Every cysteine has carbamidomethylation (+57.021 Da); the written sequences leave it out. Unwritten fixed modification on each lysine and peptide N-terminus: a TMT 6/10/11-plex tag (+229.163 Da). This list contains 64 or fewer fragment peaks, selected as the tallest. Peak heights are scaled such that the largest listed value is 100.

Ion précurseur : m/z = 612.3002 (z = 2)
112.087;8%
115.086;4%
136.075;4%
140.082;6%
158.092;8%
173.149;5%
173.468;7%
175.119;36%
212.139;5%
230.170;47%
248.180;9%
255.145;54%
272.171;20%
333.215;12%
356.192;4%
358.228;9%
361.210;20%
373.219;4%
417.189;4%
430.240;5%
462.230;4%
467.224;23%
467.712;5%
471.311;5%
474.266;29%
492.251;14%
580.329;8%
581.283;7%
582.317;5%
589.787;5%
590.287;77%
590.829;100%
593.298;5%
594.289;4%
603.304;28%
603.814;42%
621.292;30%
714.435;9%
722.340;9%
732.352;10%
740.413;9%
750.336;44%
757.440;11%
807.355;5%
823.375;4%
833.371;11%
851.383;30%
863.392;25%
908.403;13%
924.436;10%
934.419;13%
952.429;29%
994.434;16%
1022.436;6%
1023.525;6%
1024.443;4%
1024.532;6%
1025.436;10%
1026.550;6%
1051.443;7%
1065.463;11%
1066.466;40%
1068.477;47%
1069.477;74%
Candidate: MMEETTPR (almost certain, 99%)
Chemical formula: C47[13C]4H87N12[15N]O17S2; Monoisotopic mass: 1222.5889 Da; Intensity explained: 44%; Bonds covered: 7 of 7; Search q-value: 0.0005; From protein: Putative transporter protein (CTHT_0019260, G0S312); Location: 641-648
Interpreted peaks:
m/z 175.119: y1 +R
m/z 272.171: y2 +P
m/z 373.219: y3 +T
m/z 474.266: y4 +T
m/z 603.304: y5 +E
m/z 732.352: y6 +E
m/z 863.392: y7 +M
m/z 361.210: b1 +M
m/z 492.251: b2 +M
m/z 621.292: b3 +E
m/z 750.336: b4 +E
m/z 851.383: b5 +T
m/z 952.429: b6 +T
m/z 158.092: y1-NH3
m/z 255.145: y2-NH3
m/z 356.192: y3-NH3
m/z 833.371: b5-H2O
m/z 934.419: b6-H2O
m/z 333.215: a1
m/z 593.298: a3
m/z 722.340: a4
m/z 924.436: a6
m/z 112.087: immonium R-NH3
m/z 230.170: cleaved tag

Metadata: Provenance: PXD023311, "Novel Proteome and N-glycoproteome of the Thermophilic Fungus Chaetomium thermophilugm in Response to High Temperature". Source species: Thermochaetoides thermophila. enzyme=trypsin. Acquired on Q Exactive Plus with HCD.